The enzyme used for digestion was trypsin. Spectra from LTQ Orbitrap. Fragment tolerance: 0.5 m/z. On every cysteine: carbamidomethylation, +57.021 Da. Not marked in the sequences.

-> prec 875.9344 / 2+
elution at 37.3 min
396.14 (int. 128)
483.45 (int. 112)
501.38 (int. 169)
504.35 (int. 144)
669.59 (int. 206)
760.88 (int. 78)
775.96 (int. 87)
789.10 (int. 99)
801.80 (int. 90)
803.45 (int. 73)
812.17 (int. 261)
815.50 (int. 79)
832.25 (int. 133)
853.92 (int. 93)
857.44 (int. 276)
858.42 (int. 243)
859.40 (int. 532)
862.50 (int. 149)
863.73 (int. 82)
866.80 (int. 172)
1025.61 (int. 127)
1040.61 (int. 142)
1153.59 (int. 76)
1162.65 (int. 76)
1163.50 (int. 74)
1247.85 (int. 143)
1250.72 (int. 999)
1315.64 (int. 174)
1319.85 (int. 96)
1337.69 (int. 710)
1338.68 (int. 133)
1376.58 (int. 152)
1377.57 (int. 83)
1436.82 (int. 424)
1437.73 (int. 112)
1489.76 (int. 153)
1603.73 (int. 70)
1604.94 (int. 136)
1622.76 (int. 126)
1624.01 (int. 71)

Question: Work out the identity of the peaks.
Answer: 504.35 is y4, 862.50 is y7 +TQE, 1025.61 is y8 +Y, 1153.59 is y9 +Q, 1250.72 is y10 +P, 1337.69 is y11 +S, 669.59 is y11 2+, 1436.82 is y12 +V, 1622.76 is y13 +W, 812.17 is y13 2+, 501.38 is b4, 1489.76 is b12, 1604.94 is b13 +D, 483.45 is b4-H2O, 866.80 is precursor-H2O 2+, 1338.68 is y11 M+1, 1437.73 is y12 M+1

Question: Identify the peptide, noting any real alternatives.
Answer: KWVSPQYTQEEIDK
How sure: 0.99

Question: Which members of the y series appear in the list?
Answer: y4, y7, y8, y9, y10, y11, y12 and y13.

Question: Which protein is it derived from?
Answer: Apurinic-apyrimidinic endonuclease 1 (APN1, P22936), residues 51 to 64.